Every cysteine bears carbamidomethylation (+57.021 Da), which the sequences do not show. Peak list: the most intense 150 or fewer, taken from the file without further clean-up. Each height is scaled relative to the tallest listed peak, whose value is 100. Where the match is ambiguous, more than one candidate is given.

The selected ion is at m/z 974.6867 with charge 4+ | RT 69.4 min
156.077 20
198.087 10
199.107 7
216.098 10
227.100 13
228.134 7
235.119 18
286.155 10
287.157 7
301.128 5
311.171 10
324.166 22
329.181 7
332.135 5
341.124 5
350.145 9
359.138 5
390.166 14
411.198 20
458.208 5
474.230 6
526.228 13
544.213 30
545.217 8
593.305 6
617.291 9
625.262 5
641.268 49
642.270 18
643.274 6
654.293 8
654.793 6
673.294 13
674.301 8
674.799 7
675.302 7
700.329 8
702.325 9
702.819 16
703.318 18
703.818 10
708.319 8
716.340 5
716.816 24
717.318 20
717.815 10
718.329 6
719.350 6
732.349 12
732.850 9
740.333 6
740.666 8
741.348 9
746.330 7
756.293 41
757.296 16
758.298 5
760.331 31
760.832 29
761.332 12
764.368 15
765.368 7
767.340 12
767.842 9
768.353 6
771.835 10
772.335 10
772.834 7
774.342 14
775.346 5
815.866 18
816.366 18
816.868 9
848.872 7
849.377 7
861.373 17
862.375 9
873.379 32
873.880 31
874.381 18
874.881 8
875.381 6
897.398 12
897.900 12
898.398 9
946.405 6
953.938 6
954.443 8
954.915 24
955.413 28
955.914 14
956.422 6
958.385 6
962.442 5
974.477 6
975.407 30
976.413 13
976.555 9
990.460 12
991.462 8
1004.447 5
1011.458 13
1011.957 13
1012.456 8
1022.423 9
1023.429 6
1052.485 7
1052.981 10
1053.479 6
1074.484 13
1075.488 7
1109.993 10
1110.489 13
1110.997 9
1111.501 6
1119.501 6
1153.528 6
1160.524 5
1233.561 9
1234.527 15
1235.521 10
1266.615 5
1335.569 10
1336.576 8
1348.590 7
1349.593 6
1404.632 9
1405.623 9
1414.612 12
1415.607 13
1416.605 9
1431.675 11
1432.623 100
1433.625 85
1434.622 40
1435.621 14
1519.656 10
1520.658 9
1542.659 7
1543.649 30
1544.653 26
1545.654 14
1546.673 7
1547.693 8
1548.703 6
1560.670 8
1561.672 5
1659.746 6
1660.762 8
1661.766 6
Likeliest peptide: DPHYQDPHSTAVGNPEYLNTVQPTCVNSTFDSPAH
Confidence: 0.99
Not ruled out: none
Mods: only the fixed ones | Chemical formula: C168H243N47O59S | Bond coverage: 23 of 34 | Protein's organism: Homo sapiens | Precursor neutral mass: 3894.718 Da | Order not shown by the fragments: D1-H3, Y4-Q5, P7-A11, P15-E16, N19-T20, V26-N27, P33-A34
Explained peaks:
1432.623	y13
1433.625	y13 M+1
641.268	b5
756.293	b6
1434.622	y13 M+2
873.379	b16 2+
760.331	b14 2+
873.880	b16 2+ M+1
544.213	int HYQD
1543.649	y14-NH3
760.832	b14 2+ M+1
955.413	b17 2+ M+1
1544.653	y14-NH3 M+1
954.915	b17 2+
716.816	y13 2+
324.166	y3
717.318	y13 2+ M+1
156.077	y1
411.198	y4
703.318	b13 2+
874.381	b16 2+ M+2
235.119	int PH
642.270	b5 M+1
861.373	y8
757.296	b6 M+1
1234.527	y11
955.914	b17 2+ M+2
1435.621	y13 M+3
390.166	int PEY
1545.654	y14-NH3 M+2
774.342	y7
1110.489	b20-H2O 2+ M+1
1011.957	b18 2+ M+1
1074.484	y10
673.294	y6
1011.458	b18 2+
1415.607	y13-H2O M+1
526.228	y5
227.100	int PE
1414.612	y13-H2O
761.332	b14 2+ M+2
717.815	y13 2+ M+2
771.835	y14-H2O 2+
703.818	b13 2+ M+1
772.335	y14-H2O 2+ M+1
1235.521	y11 M+1
1335.569	y12
216.098	int NT
198.087	int NT-H2O
311.171	int LNT-H2O
1109.993	b20-H2O 2+
1519.656	b14
1405.623	b13
1416.605	y13-H2O M+2
862.375	y8 M+1
350.145	b3
617.291	int PEYLN
1110.997	b20-H2O 2+ M+2
1520.658	b14 M+1
545.217	int HYQD M+1
1012.456	b18 2+ M+2
874.881	b16 2+ M+3
1336.576	y12 M+1
1560.670	y14
674.301	y6 M+1
1660.762	y15 M+1
1075.488	y10 M+1
329.181	int LNT
199.107	int PT
746.330	b20 3+
1348.590	b12
228.134	int LN
675.302	y6 M+2
1542.659	y14-H2O
772.834	y14-H2O 2+ M+2
956.422	b17 2+ M+3
946.405	b17-NH3 2+
1659.746	y15
1661.766	y15 M+2
1111.501	b20-H2O 2+ M+3
593.305	int PHSTAV
958.385	y9-NH3
1349.593	b12 M+1
643.274	b5 M+2
758.298	b6 M+2
359.138	int PTC
1561.672	y14 M+1
775.346	y7 M+1
301.128	int HY
458.208	int PTCV
625.262	b11 2+
332.135	b3-H2O

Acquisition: The sample derives from Homo sapiens. Experimental condition: material: cells; genotype: wild type EGFR; extract: EGFR immunoprecipitate; method: AP-MS, Q Exactive. The fragmentation method was HCD.